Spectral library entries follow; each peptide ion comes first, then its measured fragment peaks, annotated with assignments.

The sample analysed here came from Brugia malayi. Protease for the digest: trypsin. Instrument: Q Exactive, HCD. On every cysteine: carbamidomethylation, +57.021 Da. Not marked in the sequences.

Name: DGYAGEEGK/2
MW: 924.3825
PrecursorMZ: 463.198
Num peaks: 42
102.0551 37 immonium E
119.0490 38
127.0499 33
129.0655 24 int AG
129.1021 96 y1-H2O
130.0498 12
130.0860 43 y1-NH3
136.0754 999 immonium Y
141.0655 20
145.0605 44 a2
147.1124 55 y1
159.0760 21 int GE-CO
173.0553 37 b2
186.1233 32 y2-H2O
187.0709 39 int GE
193.0969 38 int GY-CO
204.1339 149 y2
207.1125 41 int YA-CO
221.0916 11 int GY
231.0758 11
235.1074 13 int YA
241.0815 12
258.1075 29 int AGE
290.1128 63
291.0970 19
308.1235 13 a3
315.1653 97 y3-H2O
316.1133 17 int GEE
318.1077 22 b3-H2O
333.1757 48 y3
336.1179 93 b3
359.0267 33
377.1732 26 y7++
387.1504 12 int AGEE
407.1555 19 b4
430.0893 19
444.2078 17 y4-H2O
446.1197 11
519.2397 242 y5
572.2658 16 y6-H2O
590.2764 355 y6
753.3373 34 y7
Certainty: almost certain

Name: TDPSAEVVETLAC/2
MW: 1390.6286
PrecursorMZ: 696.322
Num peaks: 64
102.0551 69 immonium E
116.0164 95
120.0807 195
124.0868 50
129.0657 54
129.1021 71
130.0650 137
132.0807 73
133.0428 212 immonium C(cam)
136.0755 90
147.1126 53
157.0968 69
159.0771 47
159.0913 767
162.0216 253
167.0811 141
169.0604 69
171.0760 67
179.0481 999 y1
182.0808 61
185.0917 121
187.0861 87
187.1437 83
195.0761 59
201.0865 51
201.1230 70
213.0863 85
215.1384 69
216.1127 113
217.0815 72 b2
229.1179 86
238.1180 143 int PSA-H2O
244.0925 45
244.1075 159
250.0849 471 y2
256.0920 136
256.1285 104 int PSA
258.1443 133
261.9716 89
288.1185 51 int SAE
300.1545 50 int AEV
312.1547 76
326.1696 60
327.1277 77
327.1459 54
345.1548 244
355.1400 75
357.1761 48
373.1497 379
385.1709 282 int PSAE
389.2136 45
444.1865 302
456.2445 45
484.2391 159 int PSAEV
515.2228 77
583.3062 64 int PSAEVV
593.2585 44 y5
601.2458 109 b6
692.3260 71 y6
700.3125 150 b7
795.3866 44
799.3820 83 b8
888.4772 133
987.5452 69
Certainty: almost certain

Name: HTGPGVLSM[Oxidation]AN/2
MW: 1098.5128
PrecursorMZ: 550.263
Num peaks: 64
101.0712 103
102.0550 111
110.0714 999 immonium H
120.0808 296
125.0709 97
127.0869 115 int GP-CO
129.1021 303
130.0862 125
133.0607 868 y1
136.0392 73
136.0755 351
141.0656 71
143.0813 79
147.1127 139
153.0655 199
154.0493 119
155.0812 246 int GP
164.1180 88
166.0970 165
167.0812 82
167.0925 84
171.0759 126
172.1079 81
175.1189 114
183.1124 165 int LS-H2O
187.0710 314 y2-NH3
191.0846 122 int M[Oxidation]A-CO
195.0873 98
197.1281 74
201.1233 144 int LS
204.0977 325 y2
211.1186 72 a2
212.1023 114 int GPG
214.1180 137
219.0792 143 int M[Oxidation]A
224.1025 72
226.1544 95
230.1130 88
234.0983 114
235.0740 192 int SM[Oxidation]
239.1134 330 b2
251.1500 113
254.1494 80 int PGV
260.1243 117
283.1750 118
296.1341 83 b3
306.1117 120 int SM[Oxidation]A
311.1714 75 int GPGV
351.1321 75 y3
366.1943 98 b8-H2O++
432.1975 106 b5-H2O
438.1644 139 y4
439.7121 133 b9-H2O++
450.2080 145 b5
503.2717 122
521.2822 185
531.2658 349 b6-H2O
644.3508 174 b7-H2O
662.3608 306 b7
731.3821 207 b8-H2O
749.3895 105 b8
878.4136 75 b9-H2O
896.4281 177 b9
967.4662 154 b10
Certainty: almost certain